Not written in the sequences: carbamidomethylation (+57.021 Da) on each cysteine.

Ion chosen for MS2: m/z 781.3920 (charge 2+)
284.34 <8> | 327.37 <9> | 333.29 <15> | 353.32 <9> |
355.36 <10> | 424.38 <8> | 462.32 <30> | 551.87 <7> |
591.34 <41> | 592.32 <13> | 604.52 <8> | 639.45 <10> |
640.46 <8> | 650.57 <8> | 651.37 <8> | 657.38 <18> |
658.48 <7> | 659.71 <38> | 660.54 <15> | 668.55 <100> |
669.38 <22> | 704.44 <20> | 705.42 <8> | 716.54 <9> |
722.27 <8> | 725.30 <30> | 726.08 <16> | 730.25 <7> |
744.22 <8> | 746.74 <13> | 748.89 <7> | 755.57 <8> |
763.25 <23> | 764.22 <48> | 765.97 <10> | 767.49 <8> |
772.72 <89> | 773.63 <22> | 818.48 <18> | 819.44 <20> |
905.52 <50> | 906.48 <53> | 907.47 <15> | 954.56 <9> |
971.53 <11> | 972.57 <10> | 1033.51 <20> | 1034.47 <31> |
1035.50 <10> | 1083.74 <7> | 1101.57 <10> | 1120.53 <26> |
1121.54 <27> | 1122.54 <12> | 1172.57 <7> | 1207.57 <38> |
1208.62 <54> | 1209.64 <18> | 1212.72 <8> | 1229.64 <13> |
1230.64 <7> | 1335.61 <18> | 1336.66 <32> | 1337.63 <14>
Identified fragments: y3 (333.29), y4 (462.32), y5 (591.34), y6 (704.44), y7 (818.48), y8 (905.52), y9 (1033.51), y10 (1120.53), y11 (1207.57), y11^2 (604.52), y13 (1335.61), y13^2 (668.55), b3 (284.34), b4 (355.36), b7 (657.38), b10 (971.53), b12 (1229.64), y10-18^2 (551.87), b5-18 (424.38), b7-18 (639.45), b10-17 (954.56), a4 (327.37), precursor-18^2 (772.72), y5 M+1 (592.32), b7 M+1 (658.48), y6 M+1 (705.42), b12 M+1 (1230.64)
Peptide candidates:
1. ILGASSQSNLEETGR [99%]
Mods: none | Elemental formula: C63H108N20O26 | Explained intensity: 48% | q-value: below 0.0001 | Order taken from the database: T13-R15

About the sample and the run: The sample originates from Magallana gigas. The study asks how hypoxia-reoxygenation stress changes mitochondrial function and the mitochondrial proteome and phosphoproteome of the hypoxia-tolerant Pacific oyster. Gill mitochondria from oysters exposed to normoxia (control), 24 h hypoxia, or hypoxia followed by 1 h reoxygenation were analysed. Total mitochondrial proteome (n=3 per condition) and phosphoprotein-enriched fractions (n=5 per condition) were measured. Sample details: material: gill mitochondria; extract: phosphoprotein-enriched mitochondrial proteins. Proteins were digested with trypsin. Fragment tolerance: 0.5 m/z.